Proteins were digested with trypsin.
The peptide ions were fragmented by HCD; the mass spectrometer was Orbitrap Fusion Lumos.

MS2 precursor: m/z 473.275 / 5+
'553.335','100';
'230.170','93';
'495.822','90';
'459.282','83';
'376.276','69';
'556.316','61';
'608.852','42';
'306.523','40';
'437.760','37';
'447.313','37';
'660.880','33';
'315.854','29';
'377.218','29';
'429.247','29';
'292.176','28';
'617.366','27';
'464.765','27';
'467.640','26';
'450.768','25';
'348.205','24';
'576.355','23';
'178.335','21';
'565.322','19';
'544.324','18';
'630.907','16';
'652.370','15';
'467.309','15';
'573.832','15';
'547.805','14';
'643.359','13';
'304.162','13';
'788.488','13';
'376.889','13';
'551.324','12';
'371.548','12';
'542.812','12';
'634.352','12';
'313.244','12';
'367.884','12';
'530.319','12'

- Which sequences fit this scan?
  RRPRPPNAPSQDGK(tmt)EAK(tmt) 0.99

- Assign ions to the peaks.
  y6++ 553.335; whole tag 230.170; y5++ 495.822; y1+ 376.276; b10-H2O++ 556.316; y7-NH3++ 608.852; b7++ 437.760; y2+ 447.313; y8++ 660.880; b8+++ 315.854; b10+++ 377.218; b7-NH3++ 429.247; b7+++ 292.176; y7++ 617.366; b8-NH3++ 464.765; b9+++ 348.205; y3+ 576.355; b10++ 565.322; y6-H2O++ 544.324; y8-NH3++ 652.370; y4++ 467.309

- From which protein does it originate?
  Y-box-binding protein 3 (YBX3, P16989), residues 337 to 353.

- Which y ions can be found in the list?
  y1, y2, y3, y4, y5, y6, y7 and y8.

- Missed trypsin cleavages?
  It contains 2, located after R1 and K14.

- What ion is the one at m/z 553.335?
  What appears at m/z 553.335 is y6++, namely the last 6 residues (DGKEAK), charge 2+.